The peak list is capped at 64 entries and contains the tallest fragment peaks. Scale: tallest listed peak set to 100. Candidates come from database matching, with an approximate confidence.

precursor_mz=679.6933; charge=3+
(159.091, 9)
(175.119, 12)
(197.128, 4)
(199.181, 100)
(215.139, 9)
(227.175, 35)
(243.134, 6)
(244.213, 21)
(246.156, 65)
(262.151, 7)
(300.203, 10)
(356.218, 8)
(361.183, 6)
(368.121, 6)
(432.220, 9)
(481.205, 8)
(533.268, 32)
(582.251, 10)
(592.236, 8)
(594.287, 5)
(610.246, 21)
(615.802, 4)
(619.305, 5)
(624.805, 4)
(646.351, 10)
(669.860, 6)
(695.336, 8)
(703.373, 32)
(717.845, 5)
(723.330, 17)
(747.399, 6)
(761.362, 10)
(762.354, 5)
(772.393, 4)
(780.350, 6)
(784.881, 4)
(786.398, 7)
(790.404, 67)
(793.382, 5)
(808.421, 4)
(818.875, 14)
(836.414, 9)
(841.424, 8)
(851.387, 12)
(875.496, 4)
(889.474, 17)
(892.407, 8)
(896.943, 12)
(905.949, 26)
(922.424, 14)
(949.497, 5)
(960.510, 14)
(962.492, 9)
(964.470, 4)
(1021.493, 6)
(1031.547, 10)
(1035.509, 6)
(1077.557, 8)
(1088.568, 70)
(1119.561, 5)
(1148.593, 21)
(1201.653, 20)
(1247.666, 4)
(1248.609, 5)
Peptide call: IIEIDDHIGAAVSGLTADAR
Conf.: high
Chemical formula: C87H145N25O31
Matched intensity: 72%
Backbone bonds with an ion: 18 of 19
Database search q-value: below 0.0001
Organism: Entamoeba histolytica
Fragment ions:
y1 175.12
internal LT-H2O 197.13
a2 199.18
internal LT 215.14
b2 227.18
internal IE 243.13
y2 246.16
b3 356.22
y3 361.18
internal DDH 368.12
y4 432.22
internal IDDH 481.21
y5 533.27
y6 646.35
y14^2 669.86
y7 703.37
y8-H2O 772.39
y16^2 784.88
y8 790.40
a7 808.42
b7 836.41
y17^2 841.42
y9 889.47
y18-H2O^2 896.94
y18^2 905.95
b8 949.50
y10 960.51
y19^2 962.49
y11 1031.55
b10 1077.56
y12 1088.57
b11 1148.59
y13 1201.65
b12 1247.67

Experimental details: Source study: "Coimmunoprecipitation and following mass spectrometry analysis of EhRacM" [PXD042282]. The sample was prepared from Entamoeba histolytica HM-1:IMSS. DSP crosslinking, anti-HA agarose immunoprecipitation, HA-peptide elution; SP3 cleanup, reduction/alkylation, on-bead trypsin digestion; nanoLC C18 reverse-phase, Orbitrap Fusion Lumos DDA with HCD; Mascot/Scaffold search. Sample conditions: strain: HM-1:IMSS; material: trophozoites; genotype: empty vector (pEhEx-HA mock); treatment: DSP crosslinking; medium: BIS medium; extract: anti-HA co-immunoprecipitation eluate. Cleaved with trypsin. Acquisition instrument: Orbitrap Fusion Lumos.